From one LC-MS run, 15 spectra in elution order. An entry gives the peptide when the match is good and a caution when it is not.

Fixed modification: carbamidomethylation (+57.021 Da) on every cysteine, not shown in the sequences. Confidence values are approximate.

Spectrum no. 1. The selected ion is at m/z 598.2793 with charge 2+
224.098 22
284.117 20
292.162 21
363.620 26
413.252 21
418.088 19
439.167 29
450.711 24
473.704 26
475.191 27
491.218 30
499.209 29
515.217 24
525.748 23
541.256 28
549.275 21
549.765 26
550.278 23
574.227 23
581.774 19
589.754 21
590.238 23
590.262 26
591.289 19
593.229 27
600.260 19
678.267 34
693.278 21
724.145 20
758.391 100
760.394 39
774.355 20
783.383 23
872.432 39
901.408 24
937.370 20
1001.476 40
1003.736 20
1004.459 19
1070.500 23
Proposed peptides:
1. GHENPGSQELK 55%
2. something else 45%
Ions assigned: 758.39 (y7); 1001.48 (y9); 872.43 (y8); 574.23 (b6-H2O)

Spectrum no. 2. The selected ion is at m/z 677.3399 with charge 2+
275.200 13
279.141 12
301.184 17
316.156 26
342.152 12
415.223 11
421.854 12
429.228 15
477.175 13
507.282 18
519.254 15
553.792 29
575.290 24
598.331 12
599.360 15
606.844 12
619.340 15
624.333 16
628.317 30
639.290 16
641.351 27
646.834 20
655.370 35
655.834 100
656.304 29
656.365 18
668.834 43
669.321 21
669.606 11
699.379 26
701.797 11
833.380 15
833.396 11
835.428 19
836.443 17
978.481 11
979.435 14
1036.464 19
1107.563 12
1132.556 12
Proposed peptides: unknown

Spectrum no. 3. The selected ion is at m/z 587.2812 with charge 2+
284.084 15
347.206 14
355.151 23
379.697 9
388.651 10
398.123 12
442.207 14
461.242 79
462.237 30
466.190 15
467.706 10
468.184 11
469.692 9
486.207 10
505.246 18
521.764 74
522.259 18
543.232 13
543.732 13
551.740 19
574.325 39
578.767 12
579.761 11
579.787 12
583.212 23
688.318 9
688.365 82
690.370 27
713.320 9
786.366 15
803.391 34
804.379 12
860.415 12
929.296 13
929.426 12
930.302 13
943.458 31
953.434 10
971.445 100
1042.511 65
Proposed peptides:
1. MVT[-18.0106]GDNINTAR 90%
PTMs: dehydration on T3
Molecular formula: C47H80N16O17S
Ions assigned: 688.37 (y6); 461.24 (y4); 521.76 (y10(2+)); 1042.51 (y10); 574.33 (y5); 803.39 (y7); 943.46 (y9); 583.21 (b6-NH3); 786.37 (y7-NH3); 347.21 (y3); 578.77 (parent-NH3(2+)); 860.42 (y8); 468.18 (b5-H2O); 713.32 (b7)

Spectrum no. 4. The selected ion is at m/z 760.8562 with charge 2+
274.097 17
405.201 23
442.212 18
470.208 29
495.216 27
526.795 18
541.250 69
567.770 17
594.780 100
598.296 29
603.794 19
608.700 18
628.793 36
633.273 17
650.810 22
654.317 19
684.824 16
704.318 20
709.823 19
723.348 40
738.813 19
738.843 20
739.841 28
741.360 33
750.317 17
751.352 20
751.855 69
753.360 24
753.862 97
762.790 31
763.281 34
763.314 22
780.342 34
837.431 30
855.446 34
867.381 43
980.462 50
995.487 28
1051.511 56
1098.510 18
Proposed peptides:
1. GFQHALSPSTSTCK 90%
PTMs: only the fixed ones
Molecular formula: C64H101N19O22S
Ions assigned: 594.78 (y11(2+)); 541.25 (b5); 751.86 (parent-H2O(2+)); 1051.51 (y10); 980.46 (y9); 867.38 (y8); 723.35 (b7-H2O); 780.34 (y7); 741.36 (b7); 470.21 (b4); 495.22 (y4); 763.31 (y7-NH3); 654.32 (b6); 442.21 (a4)

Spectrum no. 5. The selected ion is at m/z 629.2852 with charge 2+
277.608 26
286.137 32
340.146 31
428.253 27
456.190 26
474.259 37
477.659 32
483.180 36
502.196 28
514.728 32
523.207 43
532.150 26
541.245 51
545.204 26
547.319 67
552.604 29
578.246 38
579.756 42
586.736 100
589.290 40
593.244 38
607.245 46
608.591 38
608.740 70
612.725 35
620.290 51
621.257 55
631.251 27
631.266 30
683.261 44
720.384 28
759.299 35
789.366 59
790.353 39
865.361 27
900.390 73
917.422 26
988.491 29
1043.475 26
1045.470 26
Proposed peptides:
1. PDQQAEDQQAK 99%
PTMs: none
Molecular formula: C50H80N16O22
Ions assigned: 900.39 (y8-NH3); 789.37 (y7); 620.29 (parent-H2O(2+)); 523.21 (b5-NH3); 589.29 (y5); 474.26 (y4); 514.73 (y9-NH3(2+)); 286.14 (y5-H2O(2+)); 1045.47 (y9); 917.42 (y8)

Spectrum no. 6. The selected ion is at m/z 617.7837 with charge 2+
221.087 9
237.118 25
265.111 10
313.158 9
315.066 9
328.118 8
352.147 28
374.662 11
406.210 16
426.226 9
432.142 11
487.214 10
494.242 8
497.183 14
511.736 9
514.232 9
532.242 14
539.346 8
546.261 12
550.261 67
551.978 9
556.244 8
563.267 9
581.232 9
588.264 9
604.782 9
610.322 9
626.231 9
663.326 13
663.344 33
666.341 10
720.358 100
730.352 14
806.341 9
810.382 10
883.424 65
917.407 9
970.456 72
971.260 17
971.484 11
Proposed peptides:
1. TYSYGLGSCVK 99%
PTMs: only the fixed ones
Molecular formula: C54H83N13O18S
Ions assigned: 720.36 (y7); 970.46 (y9); 550.26 (y5); 883.42 (y8); 663.34 (y6); 352.15 (b3); 237.12 (a2); 406.21 (y3); 532.24 (y5-H2O); 265.11 (b2)

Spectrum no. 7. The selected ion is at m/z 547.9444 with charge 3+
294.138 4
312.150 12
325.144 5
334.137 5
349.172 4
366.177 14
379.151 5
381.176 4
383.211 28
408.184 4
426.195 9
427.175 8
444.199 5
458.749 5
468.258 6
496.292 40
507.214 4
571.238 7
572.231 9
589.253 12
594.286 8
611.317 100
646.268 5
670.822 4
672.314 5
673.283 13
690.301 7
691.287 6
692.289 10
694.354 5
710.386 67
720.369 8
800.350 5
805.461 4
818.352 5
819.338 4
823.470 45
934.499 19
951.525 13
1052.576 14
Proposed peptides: no peptide assigned

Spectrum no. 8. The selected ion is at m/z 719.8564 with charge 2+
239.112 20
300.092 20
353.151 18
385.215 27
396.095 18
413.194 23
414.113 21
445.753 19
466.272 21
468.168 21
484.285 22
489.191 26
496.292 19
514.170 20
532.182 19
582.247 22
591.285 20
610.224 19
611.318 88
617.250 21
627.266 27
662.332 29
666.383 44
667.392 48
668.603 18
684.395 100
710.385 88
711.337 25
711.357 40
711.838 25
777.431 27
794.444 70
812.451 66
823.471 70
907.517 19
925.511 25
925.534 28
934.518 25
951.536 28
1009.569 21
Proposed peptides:
1. DAEDT[-18.0106]LQSLVHTK 10%
2. DAED[-18.0106]TLQSLVHTK 10%
3. DAEDTLQS[-18.0106]LVHTK 5%
4. DAE[-18.0106]DTLQSLVHTK 5%
5. something else 70%
Ions assigned (best match): 684.40 (y6); 794.44 (y7-H2O); 812.45 (y7); 666.38 (y6-H2O); 925.53 (y8); 385.22 (y3); 711.84 (parent-NH3(2+) isotope); 711.34 (parent-NH3(2+)); 484.29 (y4); 466.27 (y4-H2O); 514.17 (b5); 907.52 (y8-H2O)

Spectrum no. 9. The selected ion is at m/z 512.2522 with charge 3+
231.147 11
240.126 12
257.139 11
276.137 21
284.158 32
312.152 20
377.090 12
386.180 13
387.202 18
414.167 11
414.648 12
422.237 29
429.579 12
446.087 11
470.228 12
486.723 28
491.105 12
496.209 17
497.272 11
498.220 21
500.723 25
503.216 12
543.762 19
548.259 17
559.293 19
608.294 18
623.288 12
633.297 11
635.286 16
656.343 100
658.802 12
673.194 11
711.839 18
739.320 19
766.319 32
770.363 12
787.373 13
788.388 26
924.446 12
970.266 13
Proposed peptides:
1. LDT[-18.0106]LWHMPHFQK 25%
2. LD[-18.0106]TLWHMPHFQK 15%
3. something else 60%
Ions assigned (best match): 656.34 (y5); 284.16 (a3); 422.24 (y3); 312.15 (b3); 559.29 (y4); 548.26 (b9-H2O(2+)); 924.45 (y7); 503.22 (int HMPH); 770.36 (y6-NH3)

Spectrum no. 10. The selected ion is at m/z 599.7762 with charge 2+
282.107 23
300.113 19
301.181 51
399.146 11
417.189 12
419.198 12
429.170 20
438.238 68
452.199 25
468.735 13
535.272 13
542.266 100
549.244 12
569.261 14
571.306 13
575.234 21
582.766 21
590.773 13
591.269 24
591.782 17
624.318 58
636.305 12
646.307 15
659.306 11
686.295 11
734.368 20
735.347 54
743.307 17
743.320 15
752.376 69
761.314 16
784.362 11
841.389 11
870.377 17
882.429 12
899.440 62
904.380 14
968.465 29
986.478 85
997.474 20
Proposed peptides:
1. DPSFQWHGPK 99%
PTMs: none
Molecular formula: C56H75N15O15
Ions assigned: 542.27 (y9(2+)); 986.48 (y8); 752.38 (y6); 438.24 (y4); 899.44 (y7); 624.32 (y5); 735.35 (y6-NH3); 301.18 (y3); 968.47 (y8-H2O); 452.20 (int QWH); 591.27 (parent-NH3(2+)); 282.11 (b3-H2O); 575.23 (b5); 429.17 (b4-H2O); 300.11 (b3); 743.31 (b6-H2O); 761.31 (b6); 590.77 (parent-H2O(2+)); 882.43 (y7-NH3)

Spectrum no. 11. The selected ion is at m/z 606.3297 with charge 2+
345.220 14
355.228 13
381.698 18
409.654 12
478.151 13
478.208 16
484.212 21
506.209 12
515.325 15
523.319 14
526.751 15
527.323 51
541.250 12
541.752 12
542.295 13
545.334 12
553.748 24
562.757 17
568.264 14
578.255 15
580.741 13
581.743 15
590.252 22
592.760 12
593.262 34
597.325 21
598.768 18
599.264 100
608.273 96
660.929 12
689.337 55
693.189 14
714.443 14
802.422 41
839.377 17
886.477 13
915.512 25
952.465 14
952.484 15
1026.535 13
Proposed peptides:
1. PAQLLDAEGAVK 55%
2. something else 45%
Ions assigned: 689.34 (y7); 802.42 (y8); 915.51 (y9); 597.33 (parent-H2O(2+)); 523.32 (b5); 1026.54 (y10-NH3)

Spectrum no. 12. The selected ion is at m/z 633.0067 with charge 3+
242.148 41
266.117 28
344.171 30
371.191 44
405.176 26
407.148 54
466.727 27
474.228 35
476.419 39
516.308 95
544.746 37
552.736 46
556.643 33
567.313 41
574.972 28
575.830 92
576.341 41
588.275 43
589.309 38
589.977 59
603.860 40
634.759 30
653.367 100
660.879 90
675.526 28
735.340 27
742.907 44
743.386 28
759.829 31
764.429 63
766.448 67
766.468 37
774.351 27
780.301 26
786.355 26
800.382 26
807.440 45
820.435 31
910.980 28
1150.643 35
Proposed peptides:
1. LQEYNVGGK[+43.0058]VIHLVER 40%
2. something else 60%
Ions assigned: 653.37 (y5); 516.31 (y4); 575.83 (y10(2+)); 766.45 (y6); 371.19 (b3); 567.31 (y10-NH3(2+)); 242.15 (b2)

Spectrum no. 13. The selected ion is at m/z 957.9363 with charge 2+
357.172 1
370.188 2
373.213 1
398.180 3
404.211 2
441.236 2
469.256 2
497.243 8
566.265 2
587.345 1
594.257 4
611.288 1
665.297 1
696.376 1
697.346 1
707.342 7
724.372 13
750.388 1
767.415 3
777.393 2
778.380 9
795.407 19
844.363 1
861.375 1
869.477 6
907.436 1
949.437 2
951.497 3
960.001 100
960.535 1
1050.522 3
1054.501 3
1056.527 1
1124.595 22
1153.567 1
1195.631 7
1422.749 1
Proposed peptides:
1. INESCGTVFENFIQEK 85%
2. something else 15%
PTMs: only the fixed ones
Molecular formula: C83H127N21O29S
Ions assigned: 1054.50 (y8); 949.44 (parent-NH3(2+)); 404.21 (y3); 861.38 (b8); 357.17 (b3); 907.44 (y7); 1153.57 (y9); 844.36 (y14(2+))

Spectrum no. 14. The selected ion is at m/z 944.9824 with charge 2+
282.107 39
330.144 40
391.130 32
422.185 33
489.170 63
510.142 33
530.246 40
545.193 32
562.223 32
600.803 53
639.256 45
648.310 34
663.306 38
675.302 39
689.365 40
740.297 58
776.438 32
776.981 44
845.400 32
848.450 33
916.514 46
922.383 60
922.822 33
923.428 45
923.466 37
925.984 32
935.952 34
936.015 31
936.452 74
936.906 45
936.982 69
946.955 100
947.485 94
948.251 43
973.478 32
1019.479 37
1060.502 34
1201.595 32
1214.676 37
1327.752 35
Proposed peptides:
1. TCEK[+43.0058]LGQLNIDISNIK 40%
2. something else 60%
Ions assigned: 600.80 (b10(2+)); 916.51 (y8); 675.30 (b5); 1214.68 (y11); 1327.75 (y12); 545.19 (b4-NH3); 973.48 (b8); 562.22 (b4); 391.13 (b3)

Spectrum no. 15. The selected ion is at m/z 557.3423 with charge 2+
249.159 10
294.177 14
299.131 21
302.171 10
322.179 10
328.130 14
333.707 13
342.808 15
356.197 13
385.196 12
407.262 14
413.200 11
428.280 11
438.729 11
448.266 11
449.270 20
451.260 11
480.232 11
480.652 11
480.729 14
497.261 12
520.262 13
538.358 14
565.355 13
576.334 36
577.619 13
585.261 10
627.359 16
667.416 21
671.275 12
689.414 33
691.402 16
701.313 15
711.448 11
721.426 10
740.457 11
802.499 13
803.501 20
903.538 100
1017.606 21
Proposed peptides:
1. PITLLQTSLK 90%
PTMs: none
Molecular formula: C51H92N12O15
Ions assigned: 903.54 (y8); 576.33 (y5); 689.41 (y6); 294.18 (b3-H2O); 407.26 (b4-H2O); 538.36 (b5); 802.50 (y7); 448.27 (y4); 302.17 (int TSL)

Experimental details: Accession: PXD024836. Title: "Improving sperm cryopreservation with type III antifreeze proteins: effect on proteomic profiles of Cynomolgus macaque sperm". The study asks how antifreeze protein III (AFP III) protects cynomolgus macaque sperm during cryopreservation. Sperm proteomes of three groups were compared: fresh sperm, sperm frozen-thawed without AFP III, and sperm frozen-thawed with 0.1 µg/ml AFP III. Conditions of this sample: organism: Macaca fascicularis; material: sperm. Proteins were proteolysed with trypsin. Acquired on timsTOF Pro.